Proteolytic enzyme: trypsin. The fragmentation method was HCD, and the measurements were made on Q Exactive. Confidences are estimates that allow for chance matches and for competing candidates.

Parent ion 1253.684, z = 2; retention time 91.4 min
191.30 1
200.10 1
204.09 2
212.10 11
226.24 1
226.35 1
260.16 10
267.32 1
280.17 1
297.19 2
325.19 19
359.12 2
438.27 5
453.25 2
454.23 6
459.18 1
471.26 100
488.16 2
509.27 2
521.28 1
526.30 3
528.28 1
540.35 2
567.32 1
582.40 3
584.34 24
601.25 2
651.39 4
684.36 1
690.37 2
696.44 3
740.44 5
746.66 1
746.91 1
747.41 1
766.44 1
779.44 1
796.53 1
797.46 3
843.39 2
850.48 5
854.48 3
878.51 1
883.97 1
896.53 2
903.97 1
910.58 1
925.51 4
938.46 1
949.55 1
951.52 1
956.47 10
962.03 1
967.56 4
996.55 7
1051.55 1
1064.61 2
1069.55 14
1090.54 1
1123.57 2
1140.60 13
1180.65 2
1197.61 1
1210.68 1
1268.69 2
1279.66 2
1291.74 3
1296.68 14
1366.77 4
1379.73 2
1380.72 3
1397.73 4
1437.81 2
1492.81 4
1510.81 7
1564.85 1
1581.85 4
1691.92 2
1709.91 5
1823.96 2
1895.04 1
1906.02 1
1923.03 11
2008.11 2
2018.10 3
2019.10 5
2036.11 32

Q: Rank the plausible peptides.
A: NDEELNKLLAGVTIAQGGVLPNIQ
Certainty: 99%

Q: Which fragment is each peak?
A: 200.10 -> AQ internal, 212.10 -> PN internal, 260.16 -> y2, 325.19 -> LPN internal, 359.12 -> b3, 438.27 -> LPNI internal, 453.25 -> y4-H2O, 454.23 -> y4-NH3, 471.26 -> y4, 488.16 -> b4, 567.32 -> y5-NH3, 584.34 -> y5, 601.25 -> b5, 690.37 -> b13-H2O++, 740.44 -> y7, 746.91 -> b14-H2O++, 747.41 -> b14-H2O++ M+1, 797.46 -> y8, 843.39 -> b7, 883.97 -> b17++, 903.97 -> b18-NH3++, 925.51 -> y9, 938.46 -> b8-H2O, 956.47 -> b8, 962.03 -> b19++, 996.55 -> y10, 1051.55 -> b9-H2O, 1069.55 -> b9, 1123.57 -> b10-NH3, 1140.60 -> b10, 1180.65 -> b23++, 1197.61 -> b11, 1210.68 -> y12, 1268.69 -> a12, 1279.66 -> b12-NH3, 1291.74 -> y13-H2O, 1296.68 -> b12, 1366.77 -> y14, 1379.73 -> b13-H2O, 1380.72 -> b13-NH3, 1397.73 -> b13, 1437.81 -> y15, 1492.81 -> b14-H2O, 1510.81 -> b14, 1581.85 -> b15, 1691.92 -> b16-H2O, 1709.91 -> b16, 1823.96 -> b18, 1895.04 -> a19, 1923.03 -> b19, 2008.11 -> a20, 2018.10 -> b20-H2O, 2019.10 -> b20-NH3, 2036.11 -> b20

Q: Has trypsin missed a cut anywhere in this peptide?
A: Yes; the enzyme missed 1, after K7.

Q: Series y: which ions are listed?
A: y2, y4, y5, y7, y8, y9, y10, y12, y14 and y15.

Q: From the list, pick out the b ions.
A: b3, b4, b5, b7, b8, b9, b10, b11, b12, b13, b14, b15, b16, b17, b18, b19, b20 and b23.